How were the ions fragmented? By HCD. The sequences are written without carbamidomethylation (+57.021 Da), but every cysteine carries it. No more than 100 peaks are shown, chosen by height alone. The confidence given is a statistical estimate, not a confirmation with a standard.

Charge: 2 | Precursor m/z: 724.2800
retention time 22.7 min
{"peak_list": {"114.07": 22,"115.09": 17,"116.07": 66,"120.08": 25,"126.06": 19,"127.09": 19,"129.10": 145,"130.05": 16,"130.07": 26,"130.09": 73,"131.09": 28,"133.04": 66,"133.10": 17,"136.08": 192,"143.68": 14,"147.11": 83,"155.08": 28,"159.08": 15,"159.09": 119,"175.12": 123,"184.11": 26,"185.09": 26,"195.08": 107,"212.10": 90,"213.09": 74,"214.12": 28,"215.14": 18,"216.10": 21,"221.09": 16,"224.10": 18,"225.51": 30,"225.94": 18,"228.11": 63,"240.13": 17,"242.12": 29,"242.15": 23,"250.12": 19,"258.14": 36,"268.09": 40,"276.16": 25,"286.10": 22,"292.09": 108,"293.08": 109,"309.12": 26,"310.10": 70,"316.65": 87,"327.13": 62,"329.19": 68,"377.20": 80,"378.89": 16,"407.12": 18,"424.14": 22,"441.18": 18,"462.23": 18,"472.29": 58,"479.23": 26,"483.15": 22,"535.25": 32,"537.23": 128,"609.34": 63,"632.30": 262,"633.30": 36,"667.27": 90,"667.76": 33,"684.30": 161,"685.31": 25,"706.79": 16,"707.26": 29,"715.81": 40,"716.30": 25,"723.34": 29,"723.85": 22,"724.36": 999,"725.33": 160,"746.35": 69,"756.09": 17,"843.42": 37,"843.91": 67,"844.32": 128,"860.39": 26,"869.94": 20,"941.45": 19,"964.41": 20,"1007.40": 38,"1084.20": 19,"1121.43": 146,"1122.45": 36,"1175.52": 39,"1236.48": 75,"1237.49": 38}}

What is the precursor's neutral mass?
The value is 1446.545 Da, the product of (m/z − 1.00728) and 2.

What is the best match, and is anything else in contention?
NPDNYCFCTEK
ID confidence: fairly confident, 90%

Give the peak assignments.
imm(F)	120.08
y1-H2O	129.10
y1-NH3	130.09
imm(C(cam))	133.04
imm(Y)	136.08
y1	147.11
a2	184.11
internal PD-CO	185.09
b2-NH3	195.08
b2	212.10
internal PD	213.09
y2-H2O	258.14
y2	276.16
b3-H2O	309.12
b3-NH3	310.10
b3	327.13
y3	377.20
b4-NH3	424.14
b4	441.18
y4	537.23
y10 2+	667.27
y10 2+ M+1	667.76
y5	684.30
y5 M+1	685.31
y6	844.32
y7	1007.40
y8	1121.43
y9	1236.48
y9 M+1	1237.49

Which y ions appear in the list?
y1, y2, y3, y4, y5, y6, y7, y8, y9 and y10.

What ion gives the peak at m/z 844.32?
The peak at m/z 844.32 comes from y6, that is, the last 6 residues (CFCTEK), charge 1+.